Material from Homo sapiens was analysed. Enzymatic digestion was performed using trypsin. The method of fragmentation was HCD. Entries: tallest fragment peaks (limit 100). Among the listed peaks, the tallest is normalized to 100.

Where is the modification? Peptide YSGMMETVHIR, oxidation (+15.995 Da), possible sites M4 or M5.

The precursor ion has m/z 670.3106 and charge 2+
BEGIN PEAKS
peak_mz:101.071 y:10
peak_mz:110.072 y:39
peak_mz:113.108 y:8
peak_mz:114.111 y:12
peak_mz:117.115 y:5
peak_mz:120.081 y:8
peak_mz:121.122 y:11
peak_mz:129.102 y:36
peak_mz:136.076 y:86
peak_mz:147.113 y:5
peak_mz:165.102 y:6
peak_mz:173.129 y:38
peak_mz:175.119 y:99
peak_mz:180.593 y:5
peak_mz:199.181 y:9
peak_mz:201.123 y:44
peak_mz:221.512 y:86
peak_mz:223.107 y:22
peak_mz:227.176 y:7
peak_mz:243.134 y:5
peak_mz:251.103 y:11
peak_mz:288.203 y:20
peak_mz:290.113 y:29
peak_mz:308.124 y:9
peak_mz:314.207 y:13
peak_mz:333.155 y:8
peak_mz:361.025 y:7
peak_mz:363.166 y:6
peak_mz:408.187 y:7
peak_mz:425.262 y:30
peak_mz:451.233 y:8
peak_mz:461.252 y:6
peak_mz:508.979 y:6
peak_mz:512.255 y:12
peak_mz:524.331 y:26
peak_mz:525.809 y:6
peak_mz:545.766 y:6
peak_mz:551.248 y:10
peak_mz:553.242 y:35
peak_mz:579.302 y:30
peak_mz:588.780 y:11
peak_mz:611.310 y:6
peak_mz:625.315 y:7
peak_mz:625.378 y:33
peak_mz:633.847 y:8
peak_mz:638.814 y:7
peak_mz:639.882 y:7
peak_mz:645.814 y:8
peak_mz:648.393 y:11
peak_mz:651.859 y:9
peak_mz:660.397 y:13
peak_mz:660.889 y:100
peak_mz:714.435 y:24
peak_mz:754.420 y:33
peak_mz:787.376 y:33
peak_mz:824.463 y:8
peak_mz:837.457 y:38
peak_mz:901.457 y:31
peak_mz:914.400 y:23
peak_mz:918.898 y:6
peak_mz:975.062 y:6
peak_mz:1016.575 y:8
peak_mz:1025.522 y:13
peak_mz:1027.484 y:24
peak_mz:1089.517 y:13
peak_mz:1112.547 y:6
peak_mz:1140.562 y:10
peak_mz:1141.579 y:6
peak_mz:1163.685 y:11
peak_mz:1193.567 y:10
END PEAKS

It is on M5, making the peptide YSGMM[Oxidation]ETVHIR. The assignment to M5 agrees with y7++ at 451.233 and y7+ at 901.457, while the assignment to M4 does not.

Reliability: very strong, 99%
Fragment ions: y1+ (175.119), y2+ (288.203), y3+ (425.262), y4+ (524.331), y5+ (625.378), y6+ (754.420), y7+ (901.457), y7++ (451.233), y9+ (1089.517), y10++ (588.780), b2+ (251.103), b3+ (308.124), y7-CH4SO+ (837.457), y9-CH4SO+ (1025.522), y10-CH4SO+ (1112.547), b3-H2O+ (290.113), a2+ (223.107), immonium H (110.072), immonium Y (136.076)